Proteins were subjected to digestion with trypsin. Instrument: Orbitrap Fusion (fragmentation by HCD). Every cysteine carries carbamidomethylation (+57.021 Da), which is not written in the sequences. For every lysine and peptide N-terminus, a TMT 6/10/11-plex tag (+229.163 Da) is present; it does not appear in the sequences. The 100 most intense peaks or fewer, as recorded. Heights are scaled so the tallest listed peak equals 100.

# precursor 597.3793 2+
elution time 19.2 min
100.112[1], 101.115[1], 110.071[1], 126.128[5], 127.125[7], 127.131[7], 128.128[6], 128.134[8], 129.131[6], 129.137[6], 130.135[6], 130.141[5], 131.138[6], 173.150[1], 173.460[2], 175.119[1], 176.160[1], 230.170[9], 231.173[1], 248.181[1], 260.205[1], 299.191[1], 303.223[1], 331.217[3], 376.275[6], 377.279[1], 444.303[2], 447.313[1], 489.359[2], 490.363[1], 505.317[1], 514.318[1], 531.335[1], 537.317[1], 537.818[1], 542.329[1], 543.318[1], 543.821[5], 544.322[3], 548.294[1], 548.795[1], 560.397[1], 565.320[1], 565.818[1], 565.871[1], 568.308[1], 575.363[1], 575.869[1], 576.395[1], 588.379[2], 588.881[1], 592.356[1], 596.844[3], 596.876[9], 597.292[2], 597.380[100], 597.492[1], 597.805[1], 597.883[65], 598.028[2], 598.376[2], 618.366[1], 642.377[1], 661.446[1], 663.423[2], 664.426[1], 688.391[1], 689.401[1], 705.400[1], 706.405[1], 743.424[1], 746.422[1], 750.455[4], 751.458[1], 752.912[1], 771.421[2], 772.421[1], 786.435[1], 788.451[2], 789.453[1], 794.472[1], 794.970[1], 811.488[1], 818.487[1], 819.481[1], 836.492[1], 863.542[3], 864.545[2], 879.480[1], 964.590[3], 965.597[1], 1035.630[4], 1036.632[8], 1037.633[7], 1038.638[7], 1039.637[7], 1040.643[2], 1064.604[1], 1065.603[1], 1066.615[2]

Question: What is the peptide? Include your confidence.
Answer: TLSSSLK
Assignment confidence: 0.99

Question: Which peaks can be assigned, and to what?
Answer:
126.128	tag reporter
127.125	tag reporter
127.131	tag reporter
128.128	tag reporter
128.134	tag reporter
129.131	tag reporter
129.137	tag reporter
130.135	tag reporter
130.141	tag reporter
131.138	tag reporter
230.170	intact tag
231.173	intact tag M+1
303.223	a(1)
331.217	b(1)
376.275	y(1)
377.279	y(1) M+1
444.303	b(2)
489.359	y(2)
490.363	y(2) M+1
531.335	b(3)
576.395	y(3)
588.379	parent-18^2
588.881	parent-18^2 M+1
597.380	parent^2
597.883	parent^2 M+1
618.366	b(4)
663.423	y(4)
664.426	y(4) M+1
705.400	b(5)
706.405	b(5) M+1
750.455	y(5)
751.458	y(5) M+1
818.487	b(6)
863.542	y(6)
864.545	y(6) M+1

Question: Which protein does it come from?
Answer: Tetratricopeptide repeat protein 12 (TTC12, Q9H892), residues 547 to 553.